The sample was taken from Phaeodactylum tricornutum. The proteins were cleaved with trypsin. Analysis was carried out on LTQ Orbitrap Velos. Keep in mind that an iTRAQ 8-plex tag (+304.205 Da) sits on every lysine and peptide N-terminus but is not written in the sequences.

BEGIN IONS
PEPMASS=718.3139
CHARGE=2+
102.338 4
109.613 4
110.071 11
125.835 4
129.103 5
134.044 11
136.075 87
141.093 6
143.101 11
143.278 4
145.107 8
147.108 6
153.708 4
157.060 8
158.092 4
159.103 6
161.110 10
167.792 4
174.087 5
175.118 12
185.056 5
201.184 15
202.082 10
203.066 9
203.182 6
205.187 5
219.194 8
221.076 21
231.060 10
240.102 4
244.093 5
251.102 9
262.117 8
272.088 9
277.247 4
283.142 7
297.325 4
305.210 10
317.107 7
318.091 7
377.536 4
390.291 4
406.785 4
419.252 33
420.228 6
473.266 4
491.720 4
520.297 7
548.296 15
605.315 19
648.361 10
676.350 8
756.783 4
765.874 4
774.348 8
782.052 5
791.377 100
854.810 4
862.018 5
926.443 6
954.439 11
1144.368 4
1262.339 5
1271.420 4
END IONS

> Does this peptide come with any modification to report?
Negative.

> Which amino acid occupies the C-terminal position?
Aspartate, written D.

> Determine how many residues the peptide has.
10 residues.

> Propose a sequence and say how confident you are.
NEGADYFNSD
How sure: 0.99
Could also be: none

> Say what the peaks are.
134.044 y1, 136.075 immonium Y, 174.087 NS-28 internal, 202.082 NS internal, 203.066 y2-18, 221.076 y2, 244.093 GAD internal, 262.117 FN internal, 305.210 intact tag, 317.107 y3-18, 318.091 y3-17, 419.252 b1, 520.297 a2, 548.296 b2, 605.315 b3, 648.361 a4, 676.350 b4, 774.348 b5-17, 791.377 b5, 926.443 a6, 954.439 b6

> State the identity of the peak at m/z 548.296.
m/z 548.296: b2, the first 2 residues (NE), charge 1+.

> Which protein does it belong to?
Ribulose bisphosphate carboxylase large chain (rbcL, Q9TK52), residues 435 to 444.